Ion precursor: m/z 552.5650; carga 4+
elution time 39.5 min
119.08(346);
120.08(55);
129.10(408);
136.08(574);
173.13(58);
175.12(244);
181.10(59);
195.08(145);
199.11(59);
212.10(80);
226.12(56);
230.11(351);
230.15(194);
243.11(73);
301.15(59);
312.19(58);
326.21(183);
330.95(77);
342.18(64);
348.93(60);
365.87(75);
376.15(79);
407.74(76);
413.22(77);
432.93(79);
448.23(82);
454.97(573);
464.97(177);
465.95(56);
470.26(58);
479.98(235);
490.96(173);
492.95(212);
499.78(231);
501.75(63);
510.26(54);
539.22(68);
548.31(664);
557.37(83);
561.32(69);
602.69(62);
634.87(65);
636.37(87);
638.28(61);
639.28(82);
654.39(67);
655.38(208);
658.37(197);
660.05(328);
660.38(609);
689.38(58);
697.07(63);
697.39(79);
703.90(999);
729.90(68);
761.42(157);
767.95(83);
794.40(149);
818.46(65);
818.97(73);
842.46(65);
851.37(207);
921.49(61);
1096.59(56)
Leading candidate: TQATGLTKPTLPPSPLMAARR
Conf.: 99%
Intensity explained: 42%
Bond coverage: 10 of 20
From protein: Rho GTPase-activating protein 8 (ARHGAP8, P85298)
Organism: Homo sapiens
Precursor neutral mass: 2206.231 Da
Order not shown by the fragments: T1-Q2, G5-T7, T10-L11, P13-S14, P15-R20
Explained peaks:
m/z 175.12: y1 +R
m/z 407.74: y7++
m/z 499.78: y9++ +PS
m/z 548.31: y10++ +P
m/z 365.87: y10+++
m/z 655.38: y12++ +TL
m/z 703.90: y13++ +P
m/z 767.95: y14++ +K
m/z 602.69: y17+++ +GLT
m/z 636.37: y18+++ +T
m/z 660.05: y19+++ +A
m/z 230.11: b2 +TQ
m/z 301.15: b3 +A
m/z 697.39: b14++
m/z 212.10: b2-H2O
m/z 312.19: internal PTL
m/z 660.38: y19+++ M+1

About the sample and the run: Source organism: Homo sapiens. Digestion was done with trypsin. For these spectra the fragmentation method was HCD.